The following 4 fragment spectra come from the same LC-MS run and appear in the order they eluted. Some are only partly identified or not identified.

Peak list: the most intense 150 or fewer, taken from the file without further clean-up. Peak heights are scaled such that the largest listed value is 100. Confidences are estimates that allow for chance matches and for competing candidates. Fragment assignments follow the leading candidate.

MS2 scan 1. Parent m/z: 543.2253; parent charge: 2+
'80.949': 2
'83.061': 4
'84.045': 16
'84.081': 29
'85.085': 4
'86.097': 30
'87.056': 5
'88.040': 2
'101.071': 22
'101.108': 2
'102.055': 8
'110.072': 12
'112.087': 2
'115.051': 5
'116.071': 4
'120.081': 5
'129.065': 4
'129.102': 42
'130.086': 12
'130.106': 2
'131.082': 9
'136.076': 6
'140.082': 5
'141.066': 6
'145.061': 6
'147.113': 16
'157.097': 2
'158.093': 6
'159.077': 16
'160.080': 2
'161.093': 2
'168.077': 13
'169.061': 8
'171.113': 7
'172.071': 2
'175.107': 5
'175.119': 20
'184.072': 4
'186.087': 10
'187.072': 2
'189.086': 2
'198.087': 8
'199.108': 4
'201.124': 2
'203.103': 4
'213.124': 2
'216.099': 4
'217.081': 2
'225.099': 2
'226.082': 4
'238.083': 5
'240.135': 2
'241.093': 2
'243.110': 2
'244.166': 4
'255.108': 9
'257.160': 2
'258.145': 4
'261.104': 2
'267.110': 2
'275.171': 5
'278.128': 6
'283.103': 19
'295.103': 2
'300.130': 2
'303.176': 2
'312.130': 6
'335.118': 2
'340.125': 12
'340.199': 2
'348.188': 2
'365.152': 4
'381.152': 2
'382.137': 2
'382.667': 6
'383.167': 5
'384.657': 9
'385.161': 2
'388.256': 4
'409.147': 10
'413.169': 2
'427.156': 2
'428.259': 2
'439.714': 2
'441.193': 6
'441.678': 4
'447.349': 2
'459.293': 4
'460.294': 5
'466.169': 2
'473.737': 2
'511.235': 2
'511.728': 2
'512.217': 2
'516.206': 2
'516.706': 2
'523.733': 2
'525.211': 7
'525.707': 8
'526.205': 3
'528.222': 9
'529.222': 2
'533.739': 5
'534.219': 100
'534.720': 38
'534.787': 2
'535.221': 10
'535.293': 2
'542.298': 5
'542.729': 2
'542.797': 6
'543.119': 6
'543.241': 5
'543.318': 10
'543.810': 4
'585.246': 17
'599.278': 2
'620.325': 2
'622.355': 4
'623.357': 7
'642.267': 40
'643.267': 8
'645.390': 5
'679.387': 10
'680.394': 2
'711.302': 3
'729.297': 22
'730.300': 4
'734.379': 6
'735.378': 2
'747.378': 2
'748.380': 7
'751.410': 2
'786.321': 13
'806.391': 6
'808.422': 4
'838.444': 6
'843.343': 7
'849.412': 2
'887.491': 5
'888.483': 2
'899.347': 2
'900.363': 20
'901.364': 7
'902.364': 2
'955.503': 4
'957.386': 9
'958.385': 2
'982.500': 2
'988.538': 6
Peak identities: {"534.219": "prec-H2O(2+)", "642.267": "y6", "534.720": "prec-H2O(2+) iso1", "101.071": "a1", "729.297": "y7", "175.119": "y1", "900.363": "y10", "283.103": "b4-NH3", "585.246": "y5", "84.045": "imm Q-NH3", "168.077": "b2-H2O", "786.321": "y8", "340.125": "b5-NH3", "535.221": "prec-H2O(2+) iso2", "186.087": "b2", "957.386": "y11", "384.657": "y8-H2O(2+)", "528.222": "y4", "643.267": "y6 iso1", "169.061": "b2-NH3", "843.343": "y9", "901.364": "y10 iso1", "136.076": "imm Y", "278.128": "y2", "158.093": "a2", "145.061": "internal GS", "441.193": "y3", "115.051": "internal GG", "87.056": "internal GG-CO", "226.082": "b3-NH3", "730.300": "y7 iso1", "365.152": "y7(2+)", "441.678": "y10-H2O(2+)", "427.156": "b6-NH3", "385.161": "y8-H2O(2+) iso1", "243.110": "b3", "958.385": "y11 iso1", "413.169": "y9-H2O(2+)", "112.087": "imm R-NH3", "225.099": "b3-H2O", "172.071": "internal GGG", "902.364": "y10 iso2", "529.222": "y4 iso1", "300.130": "b4", "261.104": "y2-NH3"}
Ranked matches:
* QGGGGSGGSYCR	fairly high

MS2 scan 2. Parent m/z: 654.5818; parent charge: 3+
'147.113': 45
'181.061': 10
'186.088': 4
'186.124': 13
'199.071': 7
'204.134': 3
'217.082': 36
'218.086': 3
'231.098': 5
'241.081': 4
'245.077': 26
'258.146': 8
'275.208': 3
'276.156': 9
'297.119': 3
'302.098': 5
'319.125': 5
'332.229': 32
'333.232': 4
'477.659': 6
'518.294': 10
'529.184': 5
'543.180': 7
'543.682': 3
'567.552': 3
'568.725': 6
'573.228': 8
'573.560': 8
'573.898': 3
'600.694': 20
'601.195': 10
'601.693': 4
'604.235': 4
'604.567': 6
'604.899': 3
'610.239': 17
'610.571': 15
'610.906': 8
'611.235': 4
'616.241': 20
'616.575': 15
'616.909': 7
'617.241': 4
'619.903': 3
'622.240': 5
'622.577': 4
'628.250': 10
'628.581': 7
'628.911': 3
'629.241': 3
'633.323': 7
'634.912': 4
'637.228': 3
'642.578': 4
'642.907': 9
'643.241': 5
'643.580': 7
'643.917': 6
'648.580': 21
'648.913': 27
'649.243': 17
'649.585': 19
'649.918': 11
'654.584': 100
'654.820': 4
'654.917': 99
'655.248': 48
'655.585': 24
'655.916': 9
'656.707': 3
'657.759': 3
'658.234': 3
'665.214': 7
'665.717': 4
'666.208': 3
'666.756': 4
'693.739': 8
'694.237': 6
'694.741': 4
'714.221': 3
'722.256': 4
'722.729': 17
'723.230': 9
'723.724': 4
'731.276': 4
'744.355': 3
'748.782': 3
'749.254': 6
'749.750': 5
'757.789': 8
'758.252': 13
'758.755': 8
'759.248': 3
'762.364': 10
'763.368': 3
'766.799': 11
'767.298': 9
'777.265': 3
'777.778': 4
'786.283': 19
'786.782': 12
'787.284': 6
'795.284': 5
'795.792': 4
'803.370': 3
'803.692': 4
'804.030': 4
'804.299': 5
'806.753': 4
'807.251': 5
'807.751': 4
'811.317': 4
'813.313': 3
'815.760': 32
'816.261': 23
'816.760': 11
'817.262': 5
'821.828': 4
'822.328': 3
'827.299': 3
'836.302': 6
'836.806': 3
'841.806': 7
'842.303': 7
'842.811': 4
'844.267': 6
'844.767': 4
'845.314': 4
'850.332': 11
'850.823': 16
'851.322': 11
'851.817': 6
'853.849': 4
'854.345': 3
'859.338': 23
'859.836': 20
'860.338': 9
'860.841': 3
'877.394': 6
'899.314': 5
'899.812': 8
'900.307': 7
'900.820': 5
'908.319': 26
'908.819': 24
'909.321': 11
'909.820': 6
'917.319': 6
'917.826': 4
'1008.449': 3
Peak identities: {"654.584": "prec(3+)", "654.917": "prec(3+) iso1", "655.248": "prec(3+) iso2", "147.113": "y1", "217.082": "a2", "332.229": "y3", "648.913": "prec-H2O(3+) iso1", "245.077": "b2", "908.319": "b17(2+)", "908.819": "b17(2+) iso1", "655.585": "prec(3+) iso3", "859.338": "y16(2+)", "648.580": "prec-H2O(3+)", "859.836": "y16(2+) iso1", "616.241": "y17(3+)", "649.243": "prec-H2O(3+) iso2", "850.823": "y16-NH3(2+)", "616.575": "y17(3+) iso1", "186.124": "internal GK", "909.321": "b17(2+) iso2", "851.322": "y16-NH3(2+) iso1", "766.799": "y14(2+)", "850.332": "y16-H2O(2+)", "518.294": "y5", "762.364": "y7", "860.338": "y16(2+) iso2", "767.298": "y14(2+) iso1", "899.812": "b17-NH3(2+)", "573.560": "y16(3+) iso1", "757.789": "y14-H2O(2+)", "573.228": "y16(3+)", "900.307": "b17-NH3(2+) iso1", "616.909": "y17(3+) iso2", "633.323": "y6", "877.394": "y8", "909.820": "b17(2+) iso3", "851.817": "y16-NH3(2+) iso2", "899.314": "b17-H2O(2+)", "302.098": "b3", "333.232": "y3 iso1", "731.276": "y13(2+)", "617.241": "y17(3+) iso3", "821.828": "y15-H2O(2+)", "186.088": "internal GQ", "822.328": "y15-H2O(2+) iso1", "744.355": "y7-H2O", "573.898": "y16(3+) iso2", "763.368": "y7 iso1", "860.841": "y16(2+) iso3", "275.208": "y2", "218.086": "a2 iso1"}
Ranked matches:
* DEGQAEATNMDEDADGKK and a calcium ion in place of two protons (+37.947 Da), position not fixed by the fragments	fairly high

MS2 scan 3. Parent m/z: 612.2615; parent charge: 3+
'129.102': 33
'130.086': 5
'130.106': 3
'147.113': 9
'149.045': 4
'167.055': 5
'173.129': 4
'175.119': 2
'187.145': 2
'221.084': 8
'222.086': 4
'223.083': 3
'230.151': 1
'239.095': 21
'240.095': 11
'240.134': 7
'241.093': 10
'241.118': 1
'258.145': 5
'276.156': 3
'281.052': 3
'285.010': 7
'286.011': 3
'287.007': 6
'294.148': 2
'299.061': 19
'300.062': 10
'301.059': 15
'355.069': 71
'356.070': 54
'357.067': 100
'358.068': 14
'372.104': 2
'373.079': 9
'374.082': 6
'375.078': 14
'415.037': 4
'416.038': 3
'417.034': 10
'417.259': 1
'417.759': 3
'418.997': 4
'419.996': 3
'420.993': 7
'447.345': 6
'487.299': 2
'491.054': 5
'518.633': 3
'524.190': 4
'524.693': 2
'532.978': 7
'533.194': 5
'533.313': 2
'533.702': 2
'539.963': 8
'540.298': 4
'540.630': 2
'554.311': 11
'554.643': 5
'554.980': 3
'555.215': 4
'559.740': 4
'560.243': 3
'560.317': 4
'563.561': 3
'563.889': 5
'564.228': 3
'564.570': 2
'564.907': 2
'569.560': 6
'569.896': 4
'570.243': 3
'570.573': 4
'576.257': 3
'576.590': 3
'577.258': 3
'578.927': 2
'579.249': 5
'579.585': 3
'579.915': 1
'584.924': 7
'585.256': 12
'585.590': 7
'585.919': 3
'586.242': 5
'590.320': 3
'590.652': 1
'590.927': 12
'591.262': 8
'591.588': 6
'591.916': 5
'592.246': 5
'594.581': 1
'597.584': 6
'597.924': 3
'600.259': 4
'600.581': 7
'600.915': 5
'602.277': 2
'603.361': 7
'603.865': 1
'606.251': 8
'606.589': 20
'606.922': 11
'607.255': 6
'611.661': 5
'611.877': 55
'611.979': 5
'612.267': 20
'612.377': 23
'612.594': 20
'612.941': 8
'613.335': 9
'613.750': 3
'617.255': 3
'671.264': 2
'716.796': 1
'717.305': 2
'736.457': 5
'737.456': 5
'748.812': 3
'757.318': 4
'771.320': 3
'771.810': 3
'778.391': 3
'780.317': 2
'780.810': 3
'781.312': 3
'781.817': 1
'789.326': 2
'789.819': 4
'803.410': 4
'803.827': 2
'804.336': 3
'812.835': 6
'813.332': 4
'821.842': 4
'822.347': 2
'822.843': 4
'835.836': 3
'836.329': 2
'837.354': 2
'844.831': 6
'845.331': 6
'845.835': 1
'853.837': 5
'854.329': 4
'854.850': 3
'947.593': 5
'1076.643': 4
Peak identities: {"129.102": "y1-H2O", "606.589": "prec-NH3(3+)", "585.256": "b5-NH3", "590.927": "prec-CH4SO(3+)", "606.922": "prec-NH3(3+) iso1", "147.113": "y1", "606.251": "prec-H2O(3+)", "591.262": "prec-CH4SO(3+) iso1", "240.134": "b2-H2O", "845.331": "b15(2+) iso1", "607.255": "prec-NH3(3+) iso2", "569.560": "y15(3+)", "844.831": "b15(2+)", "130.086": "y1-NH3", "258.145": "b2", "853.837": "y15(2+)", "569.896": "y15(3+) iso1", "821.842": "y15-CH4SO(2+)", "757.318": "y14-CH4SO(2+)", "559.740": "y10(2+)", "822.843": "y15-CH4SO(2+) iso2", "771.320": "b14(2+)", "617.255": "y11(2+)", "130.106": "y1-H2O iso1", "835.836": "b15-H2O(2+)", "781.312": "y14-NH3(2+) iso1", "560.243": "y10(2+) iso1", "780.810": "y14-NH3(2+)", "717.305": "b6", "780.317": "y14-H2O(2+)", "789.326": "y14(2+)", "602.277": "b5", "671.264": "b12(2+)", "294.148": "y2", "822.347": "y15-CH4SO(2+) iso1", "230.151": "a2", "241.118": "b2-NH3", "845.835": "b15(2+) iso2", "781.817": "y14-NH3(2+) iso2"}
Ranked matches:
* KEQTDDGVSVEDTVM[Oxidation]K plus a calcium ion in place of two protons (+37.947 Da), site not determined	very low

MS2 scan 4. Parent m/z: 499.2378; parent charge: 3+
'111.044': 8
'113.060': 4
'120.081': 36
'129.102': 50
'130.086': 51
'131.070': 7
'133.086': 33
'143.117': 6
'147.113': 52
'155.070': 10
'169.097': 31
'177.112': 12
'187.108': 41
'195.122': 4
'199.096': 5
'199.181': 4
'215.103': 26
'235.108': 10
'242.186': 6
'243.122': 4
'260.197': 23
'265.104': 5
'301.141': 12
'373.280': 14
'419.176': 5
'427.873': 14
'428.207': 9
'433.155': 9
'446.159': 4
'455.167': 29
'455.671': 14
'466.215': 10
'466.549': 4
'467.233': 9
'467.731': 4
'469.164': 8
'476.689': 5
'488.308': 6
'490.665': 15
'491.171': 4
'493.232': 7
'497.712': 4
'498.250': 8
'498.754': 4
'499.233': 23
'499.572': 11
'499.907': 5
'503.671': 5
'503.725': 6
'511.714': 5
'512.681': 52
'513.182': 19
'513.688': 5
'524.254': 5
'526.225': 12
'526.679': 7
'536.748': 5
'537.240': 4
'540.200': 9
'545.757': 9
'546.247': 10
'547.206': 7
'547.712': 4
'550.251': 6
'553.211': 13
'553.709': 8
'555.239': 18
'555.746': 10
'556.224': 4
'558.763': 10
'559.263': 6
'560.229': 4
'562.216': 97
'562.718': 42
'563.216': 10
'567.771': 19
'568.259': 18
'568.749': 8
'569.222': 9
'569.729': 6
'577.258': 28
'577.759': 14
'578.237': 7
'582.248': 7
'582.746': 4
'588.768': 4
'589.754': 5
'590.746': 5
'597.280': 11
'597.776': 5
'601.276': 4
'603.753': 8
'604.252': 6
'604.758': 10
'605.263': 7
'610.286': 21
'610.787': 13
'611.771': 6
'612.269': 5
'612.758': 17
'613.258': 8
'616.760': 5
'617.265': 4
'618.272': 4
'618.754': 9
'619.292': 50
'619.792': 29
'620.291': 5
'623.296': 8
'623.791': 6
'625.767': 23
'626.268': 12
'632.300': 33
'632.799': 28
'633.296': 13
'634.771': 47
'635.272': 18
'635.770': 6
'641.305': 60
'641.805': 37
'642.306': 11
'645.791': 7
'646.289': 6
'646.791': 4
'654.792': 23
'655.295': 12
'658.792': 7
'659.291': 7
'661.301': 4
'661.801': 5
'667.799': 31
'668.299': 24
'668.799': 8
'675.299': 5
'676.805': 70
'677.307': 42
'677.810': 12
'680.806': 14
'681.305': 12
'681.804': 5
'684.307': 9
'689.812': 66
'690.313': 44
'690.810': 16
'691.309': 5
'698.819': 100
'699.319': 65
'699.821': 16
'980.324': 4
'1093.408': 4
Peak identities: {"698.819": "y12(2+)", "689.812": "y12-H2O(2+)", "699.319": "y12(2+) iso1", "641.305": "y11(2+)", "147.113": "y1", "130.086": "y1-NH3", "129.102": "y1-H2O", "690.313": "y12-H2O(2+) iso1", "187.108": "a2", "641.805": "y11(2+) iso1", "120.081": "imm F", "632.300": "y11-H2O(2+)", "632.799": "y11-H2O(2+) iso1", "215.103": "b2", "260.197": "y2", "567.771": "y10(2+)", "690.810": "y12-H2O(2+) iso2", "699.821": "y12(2+) iso2", "427.873": "y11(3+)", "373.280": "y3", "633.296": "y11-H2O(2+) iso2", "642.306": "y11(2+) iso2", "466.215": "y12(3+)", "558.763": "y10-H2O(2+)", "428.207": "y11(3+) iso1", "493.232": "prec-H2O(3+)", "559.263": "y10-H2O(2+) iso1", "242.186": "y2-H2O", "550.251": "b5", "524.254": "y9(2+)", "691.309": "y12-H2O(2+) iso3", "466.549": "y12(3+) iso1"}
Ranked matches:
* VDFSTATFTDILK and a calcium ion in place of two protons (+37.947 Da), position not fixed by the fragments	fairly high

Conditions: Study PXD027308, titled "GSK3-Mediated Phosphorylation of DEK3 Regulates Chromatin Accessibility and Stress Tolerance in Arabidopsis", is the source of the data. The sample was obtained from Arabidopsis thaliana. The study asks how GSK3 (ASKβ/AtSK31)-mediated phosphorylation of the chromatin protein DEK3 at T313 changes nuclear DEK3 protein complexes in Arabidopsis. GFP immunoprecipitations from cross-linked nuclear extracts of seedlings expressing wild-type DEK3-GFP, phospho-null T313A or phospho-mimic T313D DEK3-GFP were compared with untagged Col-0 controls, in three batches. Sample details: material: seedling nuclei; time: 10 days old; genotype: DEK3 T313A-GFP (phospho-null); treatment: GFP immunoprecipitation; extract: anti-GFP pull-down of cross-linked nuclear extract. Cleaved with trypsin. Which instrument and fragmentation? Q Exactive and HCD.